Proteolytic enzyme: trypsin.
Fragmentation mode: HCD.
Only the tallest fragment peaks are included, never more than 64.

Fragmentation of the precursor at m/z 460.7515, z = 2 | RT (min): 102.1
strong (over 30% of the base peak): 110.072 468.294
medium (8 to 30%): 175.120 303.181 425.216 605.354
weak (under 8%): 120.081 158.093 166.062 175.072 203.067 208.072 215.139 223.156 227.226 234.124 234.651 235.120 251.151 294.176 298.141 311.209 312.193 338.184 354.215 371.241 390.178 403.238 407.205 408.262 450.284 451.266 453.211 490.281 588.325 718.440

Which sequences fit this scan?
DSLHPPVR (very strong, 99%)

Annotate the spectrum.
- 175.12: y1
- 371.24: y3
- 468.29: y4
- 234.65: y4^2+
- 605.35: y5
- 303.18: y5^2+
- 718.44: y6
- 403.24: y7^2+
- 203.07: b2
- 453.21: b4
- 158.09: y1-NH3
- 354.22: y3-NH3
- 450.28: y4-H2O
- 451.27: y4-NH3
- 588.33: y5-NH3
- 298.14: b3-H2O
- 175.07: a2
- 425.22: a4
- 223.16: internal LH-CO
- 235.12: internal HP
- 251.15: internal LH
- 338.18: internal SLH
- 110.07: imm. H

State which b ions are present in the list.
b2 and b4.

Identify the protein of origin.
Elongation factor 1-alpha (eef1a1l3, Q7ZWA1), residues 258 to 265.

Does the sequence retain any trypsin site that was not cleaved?
Missed sites: 0.